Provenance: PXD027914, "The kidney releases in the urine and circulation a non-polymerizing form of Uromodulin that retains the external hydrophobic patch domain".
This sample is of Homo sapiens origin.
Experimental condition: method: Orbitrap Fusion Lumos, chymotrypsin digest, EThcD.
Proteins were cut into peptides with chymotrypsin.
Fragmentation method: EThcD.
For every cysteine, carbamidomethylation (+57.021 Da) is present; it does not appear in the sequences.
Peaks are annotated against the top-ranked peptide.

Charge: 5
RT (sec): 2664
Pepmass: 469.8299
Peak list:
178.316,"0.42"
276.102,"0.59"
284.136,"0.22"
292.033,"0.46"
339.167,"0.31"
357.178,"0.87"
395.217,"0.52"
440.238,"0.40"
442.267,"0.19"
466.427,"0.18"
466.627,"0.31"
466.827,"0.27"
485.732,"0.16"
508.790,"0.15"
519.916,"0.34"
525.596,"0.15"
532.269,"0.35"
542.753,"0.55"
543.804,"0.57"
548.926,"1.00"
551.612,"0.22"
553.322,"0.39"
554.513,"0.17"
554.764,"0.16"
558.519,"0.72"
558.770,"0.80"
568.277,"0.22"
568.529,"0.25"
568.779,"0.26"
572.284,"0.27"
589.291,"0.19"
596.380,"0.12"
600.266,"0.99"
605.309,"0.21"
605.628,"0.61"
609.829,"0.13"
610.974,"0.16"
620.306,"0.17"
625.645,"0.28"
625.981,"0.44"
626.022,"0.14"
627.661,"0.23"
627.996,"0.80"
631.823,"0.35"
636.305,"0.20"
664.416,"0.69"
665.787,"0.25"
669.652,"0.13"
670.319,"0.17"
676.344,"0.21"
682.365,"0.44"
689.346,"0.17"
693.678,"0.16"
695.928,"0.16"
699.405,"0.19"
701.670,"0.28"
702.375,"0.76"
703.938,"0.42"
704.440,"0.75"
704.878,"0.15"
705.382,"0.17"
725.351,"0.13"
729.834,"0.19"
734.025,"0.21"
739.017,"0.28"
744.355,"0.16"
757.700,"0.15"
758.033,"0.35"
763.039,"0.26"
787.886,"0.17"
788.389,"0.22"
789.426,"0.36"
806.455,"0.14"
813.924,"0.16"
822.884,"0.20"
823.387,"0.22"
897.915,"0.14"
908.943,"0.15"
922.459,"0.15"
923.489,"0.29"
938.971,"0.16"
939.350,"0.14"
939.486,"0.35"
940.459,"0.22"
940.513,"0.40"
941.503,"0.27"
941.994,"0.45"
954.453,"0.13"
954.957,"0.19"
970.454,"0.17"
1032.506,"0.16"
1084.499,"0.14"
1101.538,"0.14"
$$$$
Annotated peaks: 548.93 c14+++; 600.27 c10++; 702.38 z6; 605.63 c16+++; 542.75 c9++; 395.22 a3; 682.37 c5; 440.24 c3; 553.32 c4; 631.82 z11++; 532.27 z4; 519.92 c13+++; 466.63 precursor-NH3^5 M+1; 701.67 c18+++; 466.83 precursor-NH3^5 M+2; 665.79 c11++; 823.39 c14++ M+1; 284.14 c2; 734.03 z19+++; 605.31 y5; 822.88 c14++; 636.31 z17+++; 954.96 b17-NH3++; 729.83 c12++; 589.29 z5; 466.43 precursor-NH3^5; 970.45 c8; 744.36 c19+++; 693.68 y18+++; 485.73 c8++; 508.79 z9++; 1084.50 c9
Matches:
- EHRLECGANDMKVSLGKCQL	very strong
Formula: C95H161N31O32S3; Calculated monoisotopic mass: 2344.1086 Da; Precursor error: +1.9 ppm; Matched intensity: 38%; Organism: Homo sapiens; Residues whose order the peaks leave open: C6-A8, K17-C18